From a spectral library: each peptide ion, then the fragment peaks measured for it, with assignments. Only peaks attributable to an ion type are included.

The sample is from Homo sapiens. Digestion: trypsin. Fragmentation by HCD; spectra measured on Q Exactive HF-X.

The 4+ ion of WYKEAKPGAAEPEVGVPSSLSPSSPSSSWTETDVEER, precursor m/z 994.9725
```text
272.124;278 (int AAE)
304.161;218 (y2)
322.152;168 (a2)
326.168;103 (int PEV)
350.146;81 (b2)
359.154;85 (int SPSS)
383.189;76 (int PEVG)
385.205;77 (int EVGV)
426.193;152 (int PGAAE)
433.202;197 (y3)
472.240;246 (b8-NH3++)
482.254;124 (int PEVGV)
532.273;231 (y4)
607.280;76 (b4)
647.301;209 (y5)
678.319;79 (b5)
729.351;134 (b13++)
748.343;408 (y6)
761.834;392 (y13++)
778.882;78 (b14++)
796.335;93 (y14-H2O++)
805.337;134 (y14++)
807.402;394 (b15++)
856.931;999 (b16++)
877.384;412 (y7)
888.384;94 (y16-H2O++)
897.387;444 (y16++)
940.899;107 (y17++)
978.437;822 (y8)
983.475;80 (b19-H2O++)
992.487;93 (b19++)
1040.511;118 (b20-NH3++)
1049.017;109 (b20++)
1083.528;120 (b21-H2O++)
1092.549;413 (b21++)
1164.512;334 (y9)
1219.567;105 (b24-NH3++)
1228.091;157 (b24++)
1231.602;123 (b11)
1251.542;262 (y10)
1338.558;168 (y11)
1398.160;74 (b28-H2O++)
1425.585;136 (y12)
1504.654;89 (y13-H2O)
1522.659;608 (y13)
1712.853;258 (b16)
1793.777;292 (y16)
```
Reliability: almost certain

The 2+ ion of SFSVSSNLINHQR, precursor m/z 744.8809
```text
110.072;447 (imm(H))
112.087;276 (imm(R-NH3))
120.081;214 (imm(F))
175.119;999 (y1)
207.112;710 (a2)
235.108;512 (b2)
304.130;505 (b3-H2O)
322.141;532 (b3)
403.199;255 (b4-H2O)
534.784;192 (y9++)
554.278;389 (y4)
627.829;368 (y11++)
667.360;283 (y5)
981.524;394 (y8)
1068.552;896 (y9)
1254.649;273 (y11)
```
Reliability: almost certain

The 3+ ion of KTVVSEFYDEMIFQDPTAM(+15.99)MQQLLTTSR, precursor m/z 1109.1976
```text
233.164;131 (int IF-CO)
244.092;215 (int QD)
261.158;101 (int IF)
262.150;357 (y2)
276.134;185 (int FQ)
363.197;404 (y3)
391.159;320 (int FQD)
417.177;104 (int PTAM(+15.99))
428.285;152 (b4)
464.245;999 (y4)
577.330;531 (y5)
599.781;143 (b10++)
644.366;125 (b6)
690.413;332 (y6)
747.372;732 (y13++)
791.416;188 (b7)
818.466;405 (y7)
946.534;506 (y8)
954.479;220 (b8)
1069.510;216 (b9)
1077.572;443 (y9)
1198.558;426 (b10)
1224.582;284 (y10)
1295.625;168 (y11)
1329.598;673 (b11)
1396.677;150 (y12)
1429.737;511 (y13-CH4SO)
1442.677;710 (b12)
1493.736;664 (y13)
1544.770;156 (y14-CH4SO)
1589.733;171 (b13)
1608.750;244 (y14)
1717.774;147 (b14)
1719.778;140 (y15-NH3)
1832.842;304 (b15)
```
Reliability: almost certain